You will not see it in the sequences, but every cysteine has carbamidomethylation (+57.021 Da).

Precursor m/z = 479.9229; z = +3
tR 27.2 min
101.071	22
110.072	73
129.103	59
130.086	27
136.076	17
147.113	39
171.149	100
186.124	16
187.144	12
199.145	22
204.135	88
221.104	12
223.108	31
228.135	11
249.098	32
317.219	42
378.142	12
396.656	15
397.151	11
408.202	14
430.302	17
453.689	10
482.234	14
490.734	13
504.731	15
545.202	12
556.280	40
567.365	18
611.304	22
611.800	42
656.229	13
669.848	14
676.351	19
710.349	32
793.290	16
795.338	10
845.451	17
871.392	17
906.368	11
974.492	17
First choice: VVQHEYDHLIGK (very strong)
Modified residues: none
Observed mass: 1436.747 Da
Order not fixed by the main ion series: Y6-D7
What each peak is: 101.071 = immonium Q, 110.072 = immonium H, 129.103 = y1-H2O, 130.086 = y1-NH3, 136.076 = immonium Y, 147.113 = y1, 171.149 = a2, 186.124 = y2-H2O, 199.145 = b2, 204.135 = y2, 228.135 = VQ internal, 317.219 = y3, 430.302 = y4, 504.731 = b8(2+), 545.202 = HEYD internal, 556.280 = y9(2+), 567.365 = y5, 611.304 = y10-H2O(2+), 611.800 = y10-NH3(2+), 669.848 = y11(2+), 845.451 = y7, 871.392 = b7, 974.492 = y8

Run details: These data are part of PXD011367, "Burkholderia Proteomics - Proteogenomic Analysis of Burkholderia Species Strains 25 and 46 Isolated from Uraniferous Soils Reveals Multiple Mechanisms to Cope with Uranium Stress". Material from Burkholderia sp. H5.7(2011) was analysed. Protein digestion was performed with trypsin. The instrument was Q Exactive.